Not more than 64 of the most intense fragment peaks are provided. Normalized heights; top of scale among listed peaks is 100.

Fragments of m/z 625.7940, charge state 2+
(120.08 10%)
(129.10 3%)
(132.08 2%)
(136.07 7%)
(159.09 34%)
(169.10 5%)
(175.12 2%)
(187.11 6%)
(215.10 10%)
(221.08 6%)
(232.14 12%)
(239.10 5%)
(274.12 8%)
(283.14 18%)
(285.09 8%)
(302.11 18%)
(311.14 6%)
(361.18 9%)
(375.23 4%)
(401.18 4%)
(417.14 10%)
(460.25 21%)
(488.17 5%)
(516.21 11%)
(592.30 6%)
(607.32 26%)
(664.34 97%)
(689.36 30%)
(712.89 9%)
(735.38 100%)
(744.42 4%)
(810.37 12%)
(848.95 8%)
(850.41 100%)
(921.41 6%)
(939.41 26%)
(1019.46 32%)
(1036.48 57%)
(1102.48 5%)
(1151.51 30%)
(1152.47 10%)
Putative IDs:
1) VDWDAGFVEGR	99%
Modifications: none
Calculated monoisotopic mass: 1249.5728 Da
Share of listed intensity explained: 76%
Backbone bonds with an ion: 10 of 10
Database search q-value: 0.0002
Protein's organism: Drosophila melanogaster
Identified fragments: imm F (120.08), imm W (159.09), y1 (175.12), a2 (187.11), b2 (215.10), y2 (232.14), internal-DW (302.11), y3 (361.18), b3 (401.18), internal-DWD (417.14), y4 (460.25), internal-DWDA (488.17), b4 (516.21), y5 (607.32), y6 (664.34), y7 (735.38), y8 (850.41), b9 (1019.46), y9 (1036.48), y10 (1151.51)

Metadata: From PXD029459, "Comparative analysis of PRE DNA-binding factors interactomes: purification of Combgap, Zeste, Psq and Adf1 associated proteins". The sample was obtained from Drosophila melanogaster. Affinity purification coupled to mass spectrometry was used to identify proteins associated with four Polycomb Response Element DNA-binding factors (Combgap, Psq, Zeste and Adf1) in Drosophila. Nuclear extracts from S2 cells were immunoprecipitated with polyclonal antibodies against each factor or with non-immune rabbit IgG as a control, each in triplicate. Recorded for this sample: strain: S2 cells; material: nuclear extract; extract: immunoprecipitation eluate. The peptides result from digestion with trypsin. Measured on Orbitrap Fusion Lumos.